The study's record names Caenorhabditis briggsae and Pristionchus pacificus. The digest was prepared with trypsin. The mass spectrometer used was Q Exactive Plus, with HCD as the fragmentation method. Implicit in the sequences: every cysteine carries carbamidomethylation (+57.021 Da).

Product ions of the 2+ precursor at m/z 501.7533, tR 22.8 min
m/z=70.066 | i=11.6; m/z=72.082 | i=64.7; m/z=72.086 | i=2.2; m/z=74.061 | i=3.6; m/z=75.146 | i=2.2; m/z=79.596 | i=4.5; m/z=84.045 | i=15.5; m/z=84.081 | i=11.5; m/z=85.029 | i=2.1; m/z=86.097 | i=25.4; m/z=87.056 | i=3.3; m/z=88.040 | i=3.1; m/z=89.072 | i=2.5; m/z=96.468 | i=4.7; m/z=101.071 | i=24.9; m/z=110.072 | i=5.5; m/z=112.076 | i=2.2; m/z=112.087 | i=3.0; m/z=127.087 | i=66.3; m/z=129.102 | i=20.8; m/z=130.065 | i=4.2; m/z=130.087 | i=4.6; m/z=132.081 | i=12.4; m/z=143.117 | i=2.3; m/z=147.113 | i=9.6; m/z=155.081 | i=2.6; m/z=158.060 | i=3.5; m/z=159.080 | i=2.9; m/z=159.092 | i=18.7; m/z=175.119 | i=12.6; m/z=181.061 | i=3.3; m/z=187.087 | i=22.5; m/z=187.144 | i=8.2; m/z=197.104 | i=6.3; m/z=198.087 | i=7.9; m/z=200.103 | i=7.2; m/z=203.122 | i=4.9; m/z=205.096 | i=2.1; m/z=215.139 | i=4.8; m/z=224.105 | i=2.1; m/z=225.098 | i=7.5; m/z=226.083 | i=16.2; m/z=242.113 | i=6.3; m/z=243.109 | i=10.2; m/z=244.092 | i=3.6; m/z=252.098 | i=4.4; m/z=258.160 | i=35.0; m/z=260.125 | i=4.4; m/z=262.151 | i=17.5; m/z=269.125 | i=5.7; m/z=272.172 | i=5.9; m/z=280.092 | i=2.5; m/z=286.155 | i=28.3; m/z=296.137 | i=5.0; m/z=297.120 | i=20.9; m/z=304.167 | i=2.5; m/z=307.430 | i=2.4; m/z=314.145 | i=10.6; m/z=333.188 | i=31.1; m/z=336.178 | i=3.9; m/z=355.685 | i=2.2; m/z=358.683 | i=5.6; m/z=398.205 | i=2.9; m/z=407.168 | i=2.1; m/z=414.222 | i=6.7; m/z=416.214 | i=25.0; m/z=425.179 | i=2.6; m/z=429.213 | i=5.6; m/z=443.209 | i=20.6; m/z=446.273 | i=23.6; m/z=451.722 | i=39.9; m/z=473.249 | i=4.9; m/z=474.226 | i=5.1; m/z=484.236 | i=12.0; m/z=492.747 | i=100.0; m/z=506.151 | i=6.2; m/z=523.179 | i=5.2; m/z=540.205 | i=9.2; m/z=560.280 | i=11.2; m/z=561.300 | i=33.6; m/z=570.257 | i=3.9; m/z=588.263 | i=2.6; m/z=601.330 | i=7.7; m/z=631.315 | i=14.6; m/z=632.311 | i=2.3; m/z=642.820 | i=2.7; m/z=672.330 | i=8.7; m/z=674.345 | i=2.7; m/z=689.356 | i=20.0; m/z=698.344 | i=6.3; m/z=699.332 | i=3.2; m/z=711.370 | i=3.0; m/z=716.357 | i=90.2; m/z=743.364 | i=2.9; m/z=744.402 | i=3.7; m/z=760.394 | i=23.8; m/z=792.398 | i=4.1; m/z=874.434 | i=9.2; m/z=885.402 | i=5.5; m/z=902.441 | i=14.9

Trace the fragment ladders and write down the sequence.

Precursor record: m/z 501.7533 | charge 2+ | neutral mass 1001.492 Da.

Reading the y ions from the C-terminus, with water plus a proton (19.018) as the start:
y1 175.119: +156.101 = R
y2 262.151: +87.032 = S
y3 333.188: +71.037 = A
y4 446.273: +113.085 = L/I
y5 561.300: +115.027 = D
y6 689.356: +128.056 = Q
y7 760.394: +71.038 = A
y8 874.434: +114.040 = N
Step from the final y ion to the whole peptide (MH+): 128.07 = Q

b ladder from the N-terminus, baseline proton = 1.007:
b2 243.109: +242.102 = maybe N + Q; order not shown
b3 314.145: +71.036 = A

Record: peptide QNAQDLASR, matched; mass 1001.489 Da, calculated. Note that the steps do not separate L from I.

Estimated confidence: near certain, 99%
Assigned peaks: y1 175.119, y2 262.151, y3 333.188, y4 446.273, y5 561.300, y6 689.356, y7 760.394, y8 874.434, b2 243.109, b3 314.145, y6-17 672.330, y6-18(2+) 336.178, y7-17 743.364, y8-17(2+) 429.213, b2-18 225.098, b2-17 226.083, b3-18 296.137, b3-17 297.120, b4-17 425.179, b5-17 540.205, a1 101.071, parent-18(2+) 492.747, immonium Q-17 84.045, immonium L/I 86.097, immonium N 87.056, immonium D 88.040, immonium R-17 112.087